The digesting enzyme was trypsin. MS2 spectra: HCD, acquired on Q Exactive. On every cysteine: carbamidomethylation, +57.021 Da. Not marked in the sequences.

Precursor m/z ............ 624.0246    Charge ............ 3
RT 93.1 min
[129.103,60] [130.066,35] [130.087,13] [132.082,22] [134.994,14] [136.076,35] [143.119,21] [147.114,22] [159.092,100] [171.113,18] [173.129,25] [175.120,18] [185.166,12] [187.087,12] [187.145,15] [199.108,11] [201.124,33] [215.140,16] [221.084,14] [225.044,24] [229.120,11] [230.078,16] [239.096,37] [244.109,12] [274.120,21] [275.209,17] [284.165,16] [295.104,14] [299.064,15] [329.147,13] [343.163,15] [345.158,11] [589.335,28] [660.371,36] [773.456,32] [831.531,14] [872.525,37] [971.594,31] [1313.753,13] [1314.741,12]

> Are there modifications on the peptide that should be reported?
Modifications to report: none.

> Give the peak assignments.
147.11 (y1), 275.21 (y2), 589.34 (y5), 660.37 (y6), 773.46 (y7), 872.53 (y8), 971.59 (y9), 1313.75 (y12), 171.11 (b2), 129.10 (y1-H2O), 130.09 (y1-NH3), 143.12 (a2), 173.13 (TV-CO internal), 201.12 (TV internal), 229.12 (DI internal), 230.08 (ND internal), 244.11 (GW internal), 329.15 (VND internal), 343.16 (NDI internal), 345.16 (GWT internal), 159.09 (W immonium)

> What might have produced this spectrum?
#1 IGWTVNDIVVLAAQDKK	99%

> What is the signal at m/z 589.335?
m/z 589.335: y5, the last 5 residues (AQDKK), charge 1+.

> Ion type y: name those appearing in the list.
y1, y2, y5, y6, y7, y8, y9 and y12.

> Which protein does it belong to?
Similar to Na(+)-translocating NADH-quinone reductase subunit A (NqrA, Q1Q240, Kuenenia stuttgartiensis), residues 238 to 254.